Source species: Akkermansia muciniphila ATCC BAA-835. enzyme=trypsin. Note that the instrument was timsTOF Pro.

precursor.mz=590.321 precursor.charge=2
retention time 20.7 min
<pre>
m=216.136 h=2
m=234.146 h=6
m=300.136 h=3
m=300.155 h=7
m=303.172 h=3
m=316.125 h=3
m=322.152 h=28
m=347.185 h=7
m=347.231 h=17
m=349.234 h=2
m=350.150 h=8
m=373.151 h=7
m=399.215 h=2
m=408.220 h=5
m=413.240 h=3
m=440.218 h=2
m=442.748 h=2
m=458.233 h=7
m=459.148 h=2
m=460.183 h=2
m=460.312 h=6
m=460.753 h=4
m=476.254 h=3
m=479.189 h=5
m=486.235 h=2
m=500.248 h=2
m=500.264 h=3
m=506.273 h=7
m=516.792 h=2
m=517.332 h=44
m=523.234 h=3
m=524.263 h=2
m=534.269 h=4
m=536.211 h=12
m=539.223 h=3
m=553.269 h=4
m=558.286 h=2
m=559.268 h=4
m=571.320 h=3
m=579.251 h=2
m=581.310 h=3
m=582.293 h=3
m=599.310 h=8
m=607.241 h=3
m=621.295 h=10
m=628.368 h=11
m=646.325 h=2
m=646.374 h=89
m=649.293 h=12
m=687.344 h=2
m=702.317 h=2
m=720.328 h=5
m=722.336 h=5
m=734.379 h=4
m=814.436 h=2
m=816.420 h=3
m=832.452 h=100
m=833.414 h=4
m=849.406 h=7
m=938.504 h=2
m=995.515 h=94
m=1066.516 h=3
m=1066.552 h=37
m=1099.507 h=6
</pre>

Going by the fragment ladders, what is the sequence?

Precursor at m/z 590.321 and 2+, hence neutral mass 1178.627 Da.

y series (read from the C-terminus; start 19.018, water plus a proton):
y2 234.146: +215.128 = tentatively K + S, order unknown
y3 347.231: +113.085 = L/I
y4 460.312: +113.081 = L/I
y5 517.332: +57.020 = G
y6 646.374: +129.042 = E
y7 832.452: +186.078 = W
y8 995.515: +163.063 = Y
y9 1066.552: +71.037 = A
The gap from the last y ion to the whole peptide (MH+) is 113.08, which corresponds to L/I

Stepping through the b ions from the N-terminus, beginning from a proton (1.007):
b? 534.269: +533.262 = unidentified residues
b? 720.328: +186.059 = tentatively A + D, or E + G, order unknown
b? 833.414: +113.086 = L/I
From: last b ion; to: whole peptide (MH+ - H2O); difference: 328.21 = unidentified residues

Reading, N- to C-terminus: LAYWEGLL[gap 215.128] (unresolved stretches are given as masses). Leu and Ile weigh the same, so both are written L.

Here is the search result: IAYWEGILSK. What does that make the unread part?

215.128: SK, 215.127 by calculation
The peptide's calculated mass is 1178.634 Da.

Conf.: 0.99
Peak labels: 234.146 = y2; 347.231 = y3; 460.312 = y4; 517.332 = y5; 646.374 = y6; 832.452 = y7; 995.515 = y8; 1066.552 = y9; 534.269 = b4; 720.328 = b6; 833.414 = b7; 216.136 = y2-H2O; 628.368 = y6-H2O; 814.436 = y7-H2O; 408.220 = y7-NH3²⁺; 702.317 = b6-H2O; 506.273 = a4; 581.310 = precursor-H2O²⁺; 300.155 = internal-EGI; 316.125 = internal-WE; 322.152 = internal-YW-CO; 350.150 = internal-YW; 373.151 = internal-WEG; 413.240 = internal-EGIL; 479.189 = internal-YWE; 486.235 = internal-WEGI; 536.211 = internal-YWEG